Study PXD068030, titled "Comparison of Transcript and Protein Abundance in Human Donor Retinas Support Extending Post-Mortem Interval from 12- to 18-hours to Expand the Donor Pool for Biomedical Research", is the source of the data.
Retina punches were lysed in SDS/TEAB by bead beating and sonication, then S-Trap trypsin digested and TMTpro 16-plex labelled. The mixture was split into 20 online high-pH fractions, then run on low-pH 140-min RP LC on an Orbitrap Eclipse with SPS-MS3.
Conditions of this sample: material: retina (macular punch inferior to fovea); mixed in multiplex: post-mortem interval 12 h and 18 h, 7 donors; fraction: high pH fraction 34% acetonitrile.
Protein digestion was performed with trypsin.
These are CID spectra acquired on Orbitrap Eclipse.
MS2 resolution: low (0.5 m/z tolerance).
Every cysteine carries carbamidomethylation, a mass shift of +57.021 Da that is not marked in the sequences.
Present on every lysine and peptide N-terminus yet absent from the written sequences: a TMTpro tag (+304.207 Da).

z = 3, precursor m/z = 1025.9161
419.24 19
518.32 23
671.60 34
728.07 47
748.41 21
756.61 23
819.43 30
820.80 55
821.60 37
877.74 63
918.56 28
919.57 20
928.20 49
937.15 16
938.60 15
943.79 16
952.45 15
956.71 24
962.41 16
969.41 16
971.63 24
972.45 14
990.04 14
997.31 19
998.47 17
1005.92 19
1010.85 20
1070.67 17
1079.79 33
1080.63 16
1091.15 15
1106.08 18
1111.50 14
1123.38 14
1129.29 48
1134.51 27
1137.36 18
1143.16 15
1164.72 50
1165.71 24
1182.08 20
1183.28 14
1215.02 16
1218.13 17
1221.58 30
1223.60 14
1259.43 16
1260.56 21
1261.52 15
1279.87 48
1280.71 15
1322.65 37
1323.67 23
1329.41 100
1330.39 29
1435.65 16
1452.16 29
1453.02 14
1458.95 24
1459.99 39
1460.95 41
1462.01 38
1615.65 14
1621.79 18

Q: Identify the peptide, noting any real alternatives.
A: {"KLTVSGFLGELTSSEVATEVPFR": "99%"}

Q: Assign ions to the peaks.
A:
419.24 → y3
518.32 → y4
671.60 → b7++
728.07 → b8++
748.41 → y6
756.61 → b9++
819.43 → y7
820.80 → b10++
877.74 → b11++
918.56 → y8
919.57 → y8 isotope
928.20 → b12++
971.63 → b13++
1070.67 → b15-H2O++
1079.79 → b15++
1129.29 → b16++
1134.51 → y10
1164.72 → b17++
1221.58 → y11
1279.87 → b19++
1322.65 → y12
1323.67 → y12 isotope
1329.41 → b20++
1435.65 → y13
1621.79 → y15

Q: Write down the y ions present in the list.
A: y3, y4, y6, y7, y8, y10, y11, y12, y13 and y15.

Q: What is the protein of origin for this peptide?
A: S-arrestin (SAG, P10523), residues 336 to 358.

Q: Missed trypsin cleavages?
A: Yes: after K1 (1 in all).

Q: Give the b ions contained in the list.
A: b7, b8, b9, b10, b11, b12, b13, b15, b16, b17, b19 and b20.